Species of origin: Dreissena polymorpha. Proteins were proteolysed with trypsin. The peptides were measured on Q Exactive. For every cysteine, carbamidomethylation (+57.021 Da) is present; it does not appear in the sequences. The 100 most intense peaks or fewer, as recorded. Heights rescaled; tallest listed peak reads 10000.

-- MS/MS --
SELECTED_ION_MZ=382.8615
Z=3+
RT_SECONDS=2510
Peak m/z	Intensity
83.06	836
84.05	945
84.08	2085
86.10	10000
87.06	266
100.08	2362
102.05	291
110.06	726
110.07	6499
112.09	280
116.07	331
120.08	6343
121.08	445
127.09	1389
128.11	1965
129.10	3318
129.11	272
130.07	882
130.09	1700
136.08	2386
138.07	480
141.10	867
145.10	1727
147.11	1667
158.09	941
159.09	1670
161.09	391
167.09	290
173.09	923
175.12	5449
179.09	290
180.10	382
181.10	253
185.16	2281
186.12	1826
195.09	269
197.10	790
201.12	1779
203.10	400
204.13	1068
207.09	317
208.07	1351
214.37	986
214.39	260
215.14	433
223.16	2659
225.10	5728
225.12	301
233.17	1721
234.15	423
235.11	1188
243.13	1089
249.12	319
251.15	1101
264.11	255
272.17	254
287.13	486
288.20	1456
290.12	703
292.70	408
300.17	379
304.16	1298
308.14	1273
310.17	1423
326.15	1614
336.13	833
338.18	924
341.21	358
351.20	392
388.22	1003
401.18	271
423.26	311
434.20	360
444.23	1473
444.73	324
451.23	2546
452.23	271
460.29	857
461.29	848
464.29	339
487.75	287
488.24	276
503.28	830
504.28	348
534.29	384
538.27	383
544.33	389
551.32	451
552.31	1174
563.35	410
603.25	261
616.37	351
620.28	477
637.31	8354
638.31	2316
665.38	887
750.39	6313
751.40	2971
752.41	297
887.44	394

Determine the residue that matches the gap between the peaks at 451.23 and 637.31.
The interval measures 186.08 and matches tryptophan (W), residue mass 186.08.

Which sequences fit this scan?
ATSHIWFER
Assignment confidence: near certain, 99%
Lower-ranked matches: none close

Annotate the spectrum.
86.10 imm. L/I, 637.31 y4, 110.07 imm. H, 120.08 imm. F, 750.39 y5, 225.10 internal SH, 175.12 y1, 751.40 y5 M+1, 223.16 internal HI-CO, 451.23 y3, 638.31 y4 M+1, 145.10 a2, 159.09 imm. W, 326.15 internal TSH, 444.23 y6++, 304.16 y2, 308.14 internal TSH-H2O, 251.15 internal HI, 84.05 imm. E-H2O, 158.09 y1-NH3, 338.18 internal SHI, 173.09 b2, 197.10 internal SH-CO, 287.13 y2-NH3, 620.28 y4-NH3, 121.08 imm. F M+1, 538.27 y8++, 300.17 internal IW, 434.20 y3-NH3, 207.09 internal SH-H2O, 102.05 imm. E, 487.75 y7++, 112.09 imm. R-NH3, 272.17 internal IW-CO

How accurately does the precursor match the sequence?
The mass error is +0.8 ppm, as the calculated m/z is 382.8612.

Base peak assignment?
The m/z 86.10 peak is imm. L/I, meaning the immonium ion of leucine or isoleucine.

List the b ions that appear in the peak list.
b2.

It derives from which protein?
Phospholipid/glycerol acyltransferase domain-containing protein (DPMN_098181, A0A9D4LEP3), residues 302 to 310.